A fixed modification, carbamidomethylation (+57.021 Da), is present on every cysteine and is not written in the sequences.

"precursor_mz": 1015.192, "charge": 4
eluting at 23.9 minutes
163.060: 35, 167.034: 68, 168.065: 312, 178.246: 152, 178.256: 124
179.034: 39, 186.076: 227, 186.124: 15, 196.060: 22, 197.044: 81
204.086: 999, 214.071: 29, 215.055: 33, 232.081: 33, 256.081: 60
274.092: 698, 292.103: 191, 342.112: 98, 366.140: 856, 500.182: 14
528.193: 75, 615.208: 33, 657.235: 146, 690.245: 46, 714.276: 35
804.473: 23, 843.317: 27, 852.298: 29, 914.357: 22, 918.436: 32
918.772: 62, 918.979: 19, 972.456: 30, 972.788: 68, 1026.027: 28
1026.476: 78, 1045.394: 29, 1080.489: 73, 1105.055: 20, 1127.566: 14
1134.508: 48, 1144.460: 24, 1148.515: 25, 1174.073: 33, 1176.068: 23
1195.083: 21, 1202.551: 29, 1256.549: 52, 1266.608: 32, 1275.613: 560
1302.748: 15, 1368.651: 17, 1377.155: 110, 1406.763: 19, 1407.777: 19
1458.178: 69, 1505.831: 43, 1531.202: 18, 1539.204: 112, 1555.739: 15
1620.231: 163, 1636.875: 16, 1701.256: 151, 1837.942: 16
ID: LAGKPTHVN[Glycan:HexNAc3Hex5NeuAc1]VSVVMAEVDGTCY
Reliability: probable
Other contenders: none in contention
Mods: an N-glycan of composition HexNAc3Hex5NeuAc1 on N9; Chemical formula: C166H269N31O81S2; Explained intensity: 79%; Bonds covered: 9 of 21; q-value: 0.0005; Species: Homo sapiens; Precursor neutral mass: 4056.739 Da
Peaks accounted for:
ox HexNAc-2H2O: 168.065
ox HexNAc-H2O: 186.076
internal GK: 186.124
ox HexNAc: 204.086
ox NeuAc-H2O: 274.092
ox NeuAc: 292.103
y2: 342.112
ox HexHexNAc: 366.140
y4: 500.182
ox Hex2HexNAc: 528.193
y5: 615.208
ox HexHexNAcNeuAc: 657.235
y6: 714.276
b8: 804.473
y7: 843.317
y8: 914.357
Y2³⁺: 918.436
Y2³⁺ M+1: 918.772
Y3³⁺: 972.456
Y3³⁺ M+1: 972.788
Y4³⁺: 1026.476
y9: 1045.394
Y5³⁺: 1080.489
y10: 1144.460
Y0²⁺: 1174.073
Y1²⁺: 1275.613
b13: 1302.748
Y2²⁺: 1377.155
Y3²⁺: 1458.178
Y4²⁺: 1539.204
Y5²⁺: 1620.231

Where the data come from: The sample is from Homo sapiens. Sample conditions: material: blood plasma IgG; clinical group: healthy control. Proteins were digested with trypsin. Setup: Orbitrap Fusion Lumos, HCD.